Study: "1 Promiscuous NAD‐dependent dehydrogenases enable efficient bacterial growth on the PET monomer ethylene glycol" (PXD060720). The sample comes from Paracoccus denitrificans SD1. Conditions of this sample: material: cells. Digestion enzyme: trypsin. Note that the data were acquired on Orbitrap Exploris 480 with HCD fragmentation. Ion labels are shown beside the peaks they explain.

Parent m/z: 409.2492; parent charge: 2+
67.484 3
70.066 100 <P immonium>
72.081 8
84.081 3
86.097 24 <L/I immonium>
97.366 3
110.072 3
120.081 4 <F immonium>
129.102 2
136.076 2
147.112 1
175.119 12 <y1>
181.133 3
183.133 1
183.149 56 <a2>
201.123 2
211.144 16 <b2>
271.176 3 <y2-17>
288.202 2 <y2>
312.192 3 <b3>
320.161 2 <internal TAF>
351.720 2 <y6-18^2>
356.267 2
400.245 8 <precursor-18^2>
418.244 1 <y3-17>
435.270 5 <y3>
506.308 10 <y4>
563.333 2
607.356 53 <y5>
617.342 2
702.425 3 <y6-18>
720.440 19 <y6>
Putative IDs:
1) PLTAFLR (prob. 99%)
Calculated mass: 816.4858 Da
Precursor mass error: -2.4 ppm
Intensity explained: 90%
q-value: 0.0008
Protein: Transcriptional regulator, TetR family (Pden_2847, A1B5Y7)
Location: 84-90
Precursor neutral mass: 816.484 Da